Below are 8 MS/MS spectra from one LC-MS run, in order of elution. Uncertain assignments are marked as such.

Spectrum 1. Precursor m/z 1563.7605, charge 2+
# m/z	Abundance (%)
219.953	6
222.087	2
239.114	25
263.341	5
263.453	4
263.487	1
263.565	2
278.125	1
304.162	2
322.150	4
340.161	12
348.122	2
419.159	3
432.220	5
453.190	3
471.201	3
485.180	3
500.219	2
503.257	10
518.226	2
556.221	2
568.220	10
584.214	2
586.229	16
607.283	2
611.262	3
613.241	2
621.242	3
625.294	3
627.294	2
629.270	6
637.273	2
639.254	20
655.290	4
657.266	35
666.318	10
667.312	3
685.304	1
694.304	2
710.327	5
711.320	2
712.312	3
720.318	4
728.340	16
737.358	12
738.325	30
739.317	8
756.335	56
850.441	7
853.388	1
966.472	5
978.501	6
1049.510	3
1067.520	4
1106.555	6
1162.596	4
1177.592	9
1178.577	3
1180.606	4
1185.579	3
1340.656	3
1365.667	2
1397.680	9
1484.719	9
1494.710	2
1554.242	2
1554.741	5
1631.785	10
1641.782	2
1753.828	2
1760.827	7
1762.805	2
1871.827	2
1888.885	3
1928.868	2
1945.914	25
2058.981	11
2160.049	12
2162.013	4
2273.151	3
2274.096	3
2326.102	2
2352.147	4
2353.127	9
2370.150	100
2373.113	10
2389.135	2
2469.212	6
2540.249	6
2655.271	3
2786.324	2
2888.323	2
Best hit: THTMDAVPLTLGQEFSGYAQQLAYAQER with an M+1 precursor
Est. probability: 99%
Monoisotopic mass: 3124.4924 Da; Intensity explained: 85%; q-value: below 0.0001; From protein: fumarate hydratase (Fum1, Q8SXM1); Protein's organism: Drosophila melanogaster
Fragment annotation:
ion	m/z
b2	239.114
y2	304.162
b3-H2O	322.150
b3	340.161
int TMD	348.122
int TMDA	419.159
y3	432.220
b4-H2O	453.190
b4	471.201
int HTMD	485.180
y4	503.257
b5-H2O	568.220
b5	586.229
a6	629.270
b6-H2O	639.254
b6	657.266
y5	666.318
a7	728.340
y6	737.358
b7-H2O	738.325
b7	756.335
y7	850.441
b8	853.388
b9	966.472
y8	978.501
b10-H2O	1049.510
b10	1067.520
y9	1106.555
b11-H2O	1162.596
y10	1177.592
b11	1180.606
y21^2	1185.579
y11	1340.656
b13	1365.667
y12	1397.680
y13	1484.719
b14	1494.710
p-H2O^2	1554.242
p-NH3^2	1554.741
y14	1631.785
b15	1641.782
y15	1760.827
y16-NH3	1871.827
y16	1888.885
y17-NH3	1928.868
y17	1945.914
y18	2058.981
y19	2160.049
y20	2273.151
y21-H2O	2352.147
y21-NH3	2353.127
y21	2370.150
b22	2389.135
y22	2469.212
y23	2540.249
y24	2655.271
y25	2786.324

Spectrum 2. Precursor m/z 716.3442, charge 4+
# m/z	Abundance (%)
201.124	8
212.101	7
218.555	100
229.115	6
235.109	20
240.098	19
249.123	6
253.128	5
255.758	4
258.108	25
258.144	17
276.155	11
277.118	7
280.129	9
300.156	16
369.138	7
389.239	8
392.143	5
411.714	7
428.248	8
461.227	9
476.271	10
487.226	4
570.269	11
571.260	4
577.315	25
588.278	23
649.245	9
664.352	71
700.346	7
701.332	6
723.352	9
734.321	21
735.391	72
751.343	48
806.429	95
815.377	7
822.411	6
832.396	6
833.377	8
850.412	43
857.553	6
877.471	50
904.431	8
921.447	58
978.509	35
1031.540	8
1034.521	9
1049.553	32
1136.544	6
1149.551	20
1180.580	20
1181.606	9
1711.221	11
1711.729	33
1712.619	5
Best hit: EK[Carbamidomethyl]LC[Carbamidomethyl]YVALDFEQEMATAAASTSLEK
Est. probability: 40%
Also possible: [Carbamidomethyl]-EKLC[Carbamidomethyl]YVALDFEQEMATAAASTSLEK (confidence 25%); E[Carbamidomethyl]KLC[Carbamidomethyl]YVALDFEQEMATAAASTSLEK (confidence 5%)
The fragments leave the site open.
Fragment annotation under the best match:
ion	m/z
int SL	201.124
int EQ-H2O	240.098
int FE-CO	249.123
int EQ	258.108
y2-H2O	258.144
y2	276.155
int FE	277.118
int ALD	300.156
y3	389.239
int DFE	392.143
b3	428.248
b7^2	461.227
y4	476.271
b4-H2O	570.269
b4-NH3	571.260
y5	577.315
b4	588.278
y6	664.352
a5	723.352
b5-NH3	734.321
y7	735.391
b5	751.343
y8	806.429
a6	822.411
b6-H2O	832.396
b6-NH3	833.377
b6	850.412
y9	877.471
b7-NH3	904.431
b7	921.447
y10	978.509
y11-H2O	1031.540
b8	1034.521
y11	1049.553
b9	1149.551
y12	1180.580

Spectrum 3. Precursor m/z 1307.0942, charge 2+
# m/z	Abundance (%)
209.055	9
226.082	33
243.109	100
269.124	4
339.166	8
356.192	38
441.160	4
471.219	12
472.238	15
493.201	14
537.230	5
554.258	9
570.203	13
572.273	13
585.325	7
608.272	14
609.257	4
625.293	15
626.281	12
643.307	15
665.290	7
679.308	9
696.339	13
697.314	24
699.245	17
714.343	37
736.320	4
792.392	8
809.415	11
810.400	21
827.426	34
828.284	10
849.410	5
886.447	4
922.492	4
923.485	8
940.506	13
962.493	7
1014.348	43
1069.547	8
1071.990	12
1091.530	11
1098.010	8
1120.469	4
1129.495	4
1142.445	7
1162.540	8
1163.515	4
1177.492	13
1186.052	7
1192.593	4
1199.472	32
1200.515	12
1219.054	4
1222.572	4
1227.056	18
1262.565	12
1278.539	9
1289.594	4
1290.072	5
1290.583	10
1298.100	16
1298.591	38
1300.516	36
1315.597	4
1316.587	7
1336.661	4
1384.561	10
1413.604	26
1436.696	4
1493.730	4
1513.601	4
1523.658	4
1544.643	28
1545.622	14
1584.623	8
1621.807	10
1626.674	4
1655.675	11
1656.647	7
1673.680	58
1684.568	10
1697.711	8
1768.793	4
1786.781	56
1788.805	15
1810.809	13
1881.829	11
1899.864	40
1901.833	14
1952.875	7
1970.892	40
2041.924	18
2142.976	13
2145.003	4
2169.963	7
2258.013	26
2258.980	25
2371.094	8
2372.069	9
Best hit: NQIDTAALIEMLTGKGEEEEEEAA with a sodium ion in place of a proton (+21.982 Da); the site is not settled
Est. probability: 90%
Fragment annotation:
ion	m/z
b2-NH3	226.082
b2	243.109
b3-NH3	339.166
b3	356.192
y4	441.160
b4	471.219
b5-H2O	554.258
y5	570.203
b5	572.273
b6-H2O	625.293
b6-NH3	626.281
b6	643.307
b7-H2O	696.339
b7-NH3	697.314
y6	699.245
b7	714.343
b8-H2O	809.415
b8-NH3	810.400
b8	827.426
y7	828.284
b9-H2O	922.492
b9-NH3	923.485
b9	940.506
y9	1014.348
b10	1069.547
y20^2	1071.990
y21^2	1129.495
y10	1142.445
b21^2	1162.540
y22^2	1186.052
y11	1199.472
b22^2	1227.056
b23^2	1262.565
p-H2O^2	1298.100
p-NH3^2	1298.591
y12	1300.516
y13	1413.604
y14	1544.643
y15-H2O	1655.675
y15-NH3	1656.647
y15	1673.680
y16	1786.781
y17-H2O	1881.829
y17	1899.864
y18-H2O	1952.875
y18	1970.892
y19	2041.924
y20	2142.976
y21	2258.013
y22	2371.094

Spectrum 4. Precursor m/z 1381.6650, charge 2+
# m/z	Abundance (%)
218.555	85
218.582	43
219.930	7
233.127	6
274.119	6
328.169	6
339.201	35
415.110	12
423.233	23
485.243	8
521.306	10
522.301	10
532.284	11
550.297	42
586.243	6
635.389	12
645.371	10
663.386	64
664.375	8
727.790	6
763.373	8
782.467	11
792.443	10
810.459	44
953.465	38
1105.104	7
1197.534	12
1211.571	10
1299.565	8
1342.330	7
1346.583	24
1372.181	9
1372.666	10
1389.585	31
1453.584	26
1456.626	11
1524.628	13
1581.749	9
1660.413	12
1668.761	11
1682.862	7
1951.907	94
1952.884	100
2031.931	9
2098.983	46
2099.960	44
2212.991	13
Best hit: EGILHLFPWSGIVDEDSQLSDTFR with an M+1 precursor
Est. probability: 90%
Monoisotopic mass: 2760.3395 Da; Intensity explained: 46%; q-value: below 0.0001; From protein: Proline dehydrogenase 1, mitochondrial (slgA, Q04499); Protein's organism: Drosophila melanogaster
Fragment annotation:
ion	m/z
int WS	274.119
y3	423.233
a5	522.301
b5-H2O	532.284
b5	550.297
a6	635.389
b6-H2O	645.371
b6	663.386
b7-H2O	792.443
b7	810.459
y8	953.465
y10	1197.534
b22-H2O^2	1211.571
p-H2O^2	1372.181
p-NH3^2	1372.666
y14	1581.749
y15	1668.761
y17	1951.907
y18	2098.983

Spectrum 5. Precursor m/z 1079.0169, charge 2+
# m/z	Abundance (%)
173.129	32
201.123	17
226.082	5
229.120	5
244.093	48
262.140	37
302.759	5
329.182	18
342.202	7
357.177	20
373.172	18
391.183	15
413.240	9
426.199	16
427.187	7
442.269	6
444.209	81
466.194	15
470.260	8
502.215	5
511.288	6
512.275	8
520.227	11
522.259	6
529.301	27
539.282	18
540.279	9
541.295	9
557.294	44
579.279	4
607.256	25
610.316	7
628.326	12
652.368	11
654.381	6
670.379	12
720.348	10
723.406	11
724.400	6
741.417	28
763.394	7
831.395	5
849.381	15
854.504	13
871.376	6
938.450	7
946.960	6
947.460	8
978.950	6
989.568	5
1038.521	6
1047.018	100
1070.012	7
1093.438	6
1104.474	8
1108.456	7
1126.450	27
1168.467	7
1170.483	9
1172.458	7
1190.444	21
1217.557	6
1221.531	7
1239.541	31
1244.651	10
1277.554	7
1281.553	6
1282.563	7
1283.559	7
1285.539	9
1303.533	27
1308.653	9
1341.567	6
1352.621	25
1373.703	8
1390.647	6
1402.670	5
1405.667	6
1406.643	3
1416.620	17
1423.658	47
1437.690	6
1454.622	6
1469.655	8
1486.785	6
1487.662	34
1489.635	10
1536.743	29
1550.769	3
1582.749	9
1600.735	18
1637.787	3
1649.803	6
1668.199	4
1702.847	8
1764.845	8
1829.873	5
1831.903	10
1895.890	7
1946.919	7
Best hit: SLQDIIAILGM[Oxidation]DELSEEDK with a sodium ion in place of a proton (+21.982 Da); the site is not settled
Est. probability: 90%
Fragment annotation:
ion	m/z
a2	173.129
b2	201.123
int DI	229.120
int QD	244.093
y2	262.140
b3	329.182
int DII	342.202
int LQD	357.177
y3-H2O	373.172
y3	391.183
int DIIA	413.240
b4-H2O	426.199
b4-NH3	427.187
b4	444.209
int LQDI	470.260
y4-H2O	502.215
y4	520.227
a5	529.301
b5-H2O	539.282
b5	557.294
y5	607.256
b6-H2O	652.368
b6	670.379
y6	720.348
b7-H2O	723.406
b7-NH3	724.400
b7	741.417
y7	849.381
b8	854.504
y17-CH4SO^2	946.960
y17-CH4SO^2 13C	947.460
y17^2	978.950
p-CH4SO^2	1047.018
p-H2O^2	1070.012
y10-CH4SO	1126.450
y10-H2O	1172.458
y10	1190.444
y11-CH4SO	1239.541
b12-CH4SO	1244.651
y11-H2O	1285.539
y11	1303.533
b12	1308.653
y12-CH4SO	1352.621
y12	1416.620
y13-CH4SO	1423.658
b13	1437.690
y13-H2O	1469.655
b14-CH4SO	1486.785
y13	1487.662
y14-CH4SO	1536.743
b14	1550.769
y14-H2O	1582.749
y14	1600.735
b15	1637.787
b16-CH4SO	1702.847
y16-CH4SO	1764.845
b17-CH4SO	1831.903
b17	1895.890
b18-CH4SO	1946.919

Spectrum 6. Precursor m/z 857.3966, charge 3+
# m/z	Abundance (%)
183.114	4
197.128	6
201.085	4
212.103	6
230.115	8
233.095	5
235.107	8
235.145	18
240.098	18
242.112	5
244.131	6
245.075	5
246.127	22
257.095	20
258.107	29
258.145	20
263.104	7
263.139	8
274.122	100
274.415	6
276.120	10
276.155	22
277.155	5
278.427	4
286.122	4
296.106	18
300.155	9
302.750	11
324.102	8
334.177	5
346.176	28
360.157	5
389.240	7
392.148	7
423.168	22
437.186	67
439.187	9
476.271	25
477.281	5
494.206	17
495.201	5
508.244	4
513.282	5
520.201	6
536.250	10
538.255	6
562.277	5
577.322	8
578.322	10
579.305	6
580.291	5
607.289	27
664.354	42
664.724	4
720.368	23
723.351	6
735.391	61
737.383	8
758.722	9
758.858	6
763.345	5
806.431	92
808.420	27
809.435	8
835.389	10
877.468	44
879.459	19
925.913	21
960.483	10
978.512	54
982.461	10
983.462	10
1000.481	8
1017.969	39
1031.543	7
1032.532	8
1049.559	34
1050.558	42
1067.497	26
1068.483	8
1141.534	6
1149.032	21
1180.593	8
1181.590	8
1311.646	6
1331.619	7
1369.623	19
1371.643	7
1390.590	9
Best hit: LC[Carbamidomethyl]YVALDFEQEMATAAASTSLEK, carrying a sodium ion in place of a proton (+21.982 Da) at an undetermined site
Est. probability: 90%
Fragment annotation:
ion	m/z
int AAS-H2O	212.103
int AAS	230.115
int DF-CO	235.107
int YV-CO	235.145
int EQ-H2O	240.098
int ATA	244.131
a2	246.127
int EQ	258.107
y2-H2O	258.145
int DF	263.104
int YV	263.139
b2	274.122
int STS	276.120
y2	276.155
int C[Carbamidomethyl]Y-CO	296.106
int ALD	300.155
int C[Carbamidomethyl]Y	324.102
int YVA	334.177
y3	389.240
int DFE	392.148
int C[Carbamidomethyl]YV	423.168
b3	437.186
y4	476.271
int C[Carbamidomethyl]YVA	494.206
int DFEQ	520.201
b4	536.250
y5	577.322
b5	607.289
y6	664.354
b6	720.368
y7	735.391
y8	806.431
b7	835.389
y9	877.468
y17^2	925.913
y10-H2O	960.483
y10	978.512
b8	982.461
b8 13C	983.462
y19^2	1017.969
y11-H2O	1031.543
y11-NH3	1032.532
y11	1049.559
y11 13C	1050.558
y20^2	1067.497
y21^2	1149.032
y12	1180.593
y12 13C	1181.590
y13	1331.619
b11	1390.590

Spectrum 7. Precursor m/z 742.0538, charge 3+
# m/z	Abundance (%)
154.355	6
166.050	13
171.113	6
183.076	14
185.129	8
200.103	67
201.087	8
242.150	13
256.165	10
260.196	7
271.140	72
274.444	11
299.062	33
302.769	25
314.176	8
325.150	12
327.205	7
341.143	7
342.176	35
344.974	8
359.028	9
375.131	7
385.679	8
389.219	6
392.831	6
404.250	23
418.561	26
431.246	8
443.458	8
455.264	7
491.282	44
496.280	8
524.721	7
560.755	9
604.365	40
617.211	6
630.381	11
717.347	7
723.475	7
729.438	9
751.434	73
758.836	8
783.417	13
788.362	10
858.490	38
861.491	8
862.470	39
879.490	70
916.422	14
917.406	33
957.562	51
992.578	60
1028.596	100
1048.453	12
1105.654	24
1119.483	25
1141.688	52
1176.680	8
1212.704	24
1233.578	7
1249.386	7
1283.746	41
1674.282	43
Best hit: VAMQDATAQ[Deamidated]MALLQFISSGLK
Est. probability: 60%
Also possible: VAMQDATAQMALLQFISSGLK with an M+1 precursor (confidence 15%); VAMQ[Deamidated]DATAQMALLQFISSGLK (confidence 15%)
From protein: Aconitate hydratase, mitochondrial (mAcon1, Q9VIE8); Protein's organism: Drosophila melanogaster
Fragment annotation under the best match:
ion	m/z
b2	171.113
y2	260.196
int MQD	375.131
int LQF	389.219
y4	404.250
y8-H2O^2	431.246
y5	491.282
y6	604.365
y7	751.434
b8	788.362
y8-H2O	861.491
y8-NH3	862.470
y8	879.490
b9	917.406
y9	992.578
b10	1048.453
y10	1105.654
b11	1119.483

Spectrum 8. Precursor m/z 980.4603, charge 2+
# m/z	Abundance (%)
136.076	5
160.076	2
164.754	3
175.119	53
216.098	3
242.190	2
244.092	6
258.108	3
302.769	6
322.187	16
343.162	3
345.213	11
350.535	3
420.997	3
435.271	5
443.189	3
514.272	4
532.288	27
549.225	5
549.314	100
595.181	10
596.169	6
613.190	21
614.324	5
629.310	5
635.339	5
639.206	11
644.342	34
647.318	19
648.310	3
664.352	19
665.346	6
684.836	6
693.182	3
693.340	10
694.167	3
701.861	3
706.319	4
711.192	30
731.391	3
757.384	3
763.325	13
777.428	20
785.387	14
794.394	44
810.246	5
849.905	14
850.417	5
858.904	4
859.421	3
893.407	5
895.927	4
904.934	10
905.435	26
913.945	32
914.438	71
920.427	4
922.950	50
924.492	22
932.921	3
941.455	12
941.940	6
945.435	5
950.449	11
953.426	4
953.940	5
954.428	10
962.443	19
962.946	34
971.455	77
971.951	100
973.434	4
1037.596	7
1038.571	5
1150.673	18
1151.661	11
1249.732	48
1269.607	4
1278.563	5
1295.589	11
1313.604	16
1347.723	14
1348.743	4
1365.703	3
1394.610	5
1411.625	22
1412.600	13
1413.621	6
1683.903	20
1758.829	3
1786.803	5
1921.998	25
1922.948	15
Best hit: DQEGQDVLLFIDNIFR + a calcium ion in place of two protons (+37.947 Da) (site open)
Est. probability: 90%
Fragment annotation:
ion	m/z
y1	175.119
a2	216.098
b2	244.092
y2	322.187
int QDV	343.162
y3	435.271
y4-NH3	532.288
y4	549.314
b5	596.169
y5-NH3	647.318
y5	664.352
b6-H2O	693.182
b6-NH3	694.167
b6	711.192
y6	777.428
b7	810.246
y14-H2O^2	849.905
y14-NH3^2	850.417
y14^2	858.904
y15-H2O^2	913.945
y15-NH3^2	914.438
y15^2	922.950
y7	924.492
p-H2O^2	971.455
p-NH3^2	971.951
y8	1037.596
y9	1150.673
y10	1249.732
b11-H2O	1278.563
y11-NH3	1347.723
b12	1411.625

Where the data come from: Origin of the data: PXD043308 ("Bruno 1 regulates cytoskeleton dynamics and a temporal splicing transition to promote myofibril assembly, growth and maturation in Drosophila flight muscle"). Sample source (organism): Drosophila melanogaster. Experimental condition: material: flight muscle. Digestion of the proteins employed trypsin. The fragmentation method was HCD, and the measurements were made on Q Exactive HF.